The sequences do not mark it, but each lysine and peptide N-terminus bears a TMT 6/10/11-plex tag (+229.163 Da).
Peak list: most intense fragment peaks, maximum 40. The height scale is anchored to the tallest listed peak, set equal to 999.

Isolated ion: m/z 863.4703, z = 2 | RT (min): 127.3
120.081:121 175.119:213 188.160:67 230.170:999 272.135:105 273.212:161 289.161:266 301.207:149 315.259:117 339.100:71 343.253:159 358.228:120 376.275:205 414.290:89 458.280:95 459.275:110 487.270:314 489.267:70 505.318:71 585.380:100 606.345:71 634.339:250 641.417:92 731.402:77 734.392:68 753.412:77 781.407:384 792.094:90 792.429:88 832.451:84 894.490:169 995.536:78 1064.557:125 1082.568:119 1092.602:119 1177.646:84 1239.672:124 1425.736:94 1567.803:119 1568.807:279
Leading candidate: AGEFFITSILENR (confident, 99%)
PTMs: only the fixed ones | Elemental formula: C76[13C]4H125N18[15N]O23 | Calculated mass: 1724.9300 Da | Error: -2.3 ppm | Share of listed intensity explained: 71% | Backbone bonds with an ion: 10 of 12 | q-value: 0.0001 | Species: Drosophila melanogaster
Ions assigned: 120.081 Imm-F | 175.119 y1 | 230.170 whole tag | 272.135 y2-NH3 | 273.212 a1 | 289.161 y2 | 301.207 b1 | 358.228 b2 | 459.275 a3 | 487.270 b3 | 606.345 a4 | 634.339 b4 | 731.402 y6 | 753.412 a5 | 781.407 b5 | 832.451 y7 | 894.490 b6 | 995.536 b7 | 1064.557 b8-H2O | 1082.568 b8 | 1092.602 y9 | 1177.646 b9-H2O | 1239.672 y10 | 1425.736 y12

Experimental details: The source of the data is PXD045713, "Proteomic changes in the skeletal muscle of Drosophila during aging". The sample is from Drosophila melanogaster. The sample: run type: fraction series; strain: w1118; material: thorax (skeletal muscle), male; mixed conditions: age 1 week and 8 weeks; fraction: 6. Protein digestion was performed with trypsin. Spectra were acquired by HCD fragmentation; the instrument was Orbitrap Fusion.